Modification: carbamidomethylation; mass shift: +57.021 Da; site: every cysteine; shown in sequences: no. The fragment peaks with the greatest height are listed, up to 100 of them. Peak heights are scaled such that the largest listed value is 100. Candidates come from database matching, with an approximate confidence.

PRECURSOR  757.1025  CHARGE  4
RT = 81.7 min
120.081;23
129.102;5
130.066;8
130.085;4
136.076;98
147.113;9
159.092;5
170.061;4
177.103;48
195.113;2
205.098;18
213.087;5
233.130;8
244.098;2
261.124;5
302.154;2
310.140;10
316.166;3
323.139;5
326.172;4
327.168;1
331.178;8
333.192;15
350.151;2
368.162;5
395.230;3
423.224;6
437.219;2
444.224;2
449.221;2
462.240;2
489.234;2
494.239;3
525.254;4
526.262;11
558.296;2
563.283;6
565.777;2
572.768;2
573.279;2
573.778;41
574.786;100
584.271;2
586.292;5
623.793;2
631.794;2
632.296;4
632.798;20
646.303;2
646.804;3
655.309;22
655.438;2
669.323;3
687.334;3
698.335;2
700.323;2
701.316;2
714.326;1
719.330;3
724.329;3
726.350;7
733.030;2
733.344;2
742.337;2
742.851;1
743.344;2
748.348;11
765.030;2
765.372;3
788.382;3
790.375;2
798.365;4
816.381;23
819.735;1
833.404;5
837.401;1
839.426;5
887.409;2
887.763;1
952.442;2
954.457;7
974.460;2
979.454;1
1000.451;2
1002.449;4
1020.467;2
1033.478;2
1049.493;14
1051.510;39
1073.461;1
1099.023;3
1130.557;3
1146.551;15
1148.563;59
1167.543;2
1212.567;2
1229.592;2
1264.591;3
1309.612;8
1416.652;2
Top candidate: M[+15.9949]TQSQVSITCMVKGFYPPDIYTEWK
Probability correct: 0.65
Close rivals: MTQSQVSITCM[+15.9949]VKGFYPPDIYTEWK - 0.25
Observed mass: 3024.381 Da
What each peak is (top candidate): imm(F) (120.081), y1-H2O (129.102), y1-NH3 (130.085), imm(Y) (136.076), y1 (147.113), imm(W) (159.092), internal-GF-CO (177.103), internal-PP (195.113), internal-GF (205.098), internal-PD (213.087), internal-YP-CO (233.130), internal-YP (261.124), internal-PPD (310.140), y2-NH3 (316.166), internal-PDI (326.172), y2 (333.192), internal-GFY (368.162), internal-PPDI (423.224), y3-H2O (444.224), y3 (462.240), internal-PDIY (489.234), y8++ (526.262), y4 (563.283), y9-H2O++ (565.777), y9++ (574.786), internal-PPDIY (586.292), internal-PPDIYT (687.334), internal-PDIYTE (719.330), y5 (726.350), y6 (839.426), y7 (954.457), b9-H2O (974.460), b17-NH3++ (979.454), y8 (1051.510), y9-H2O (1130.557), y9 (1148.563)

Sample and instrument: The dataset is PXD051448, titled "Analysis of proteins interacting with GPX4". Source organism: Homo sapiens. Cells lysed in NP40 buffer with protease/phosphatase inhibitors; 250 µg lysate incubated with anti-Flag magnetic beads, washed, bound proteins resolved by SDS-PAGE; LC-MS/MS on LTQ Orbitrap. Peptides were generated by digestion with trypsin. Acquired on LTQ Orbitrap with HCD.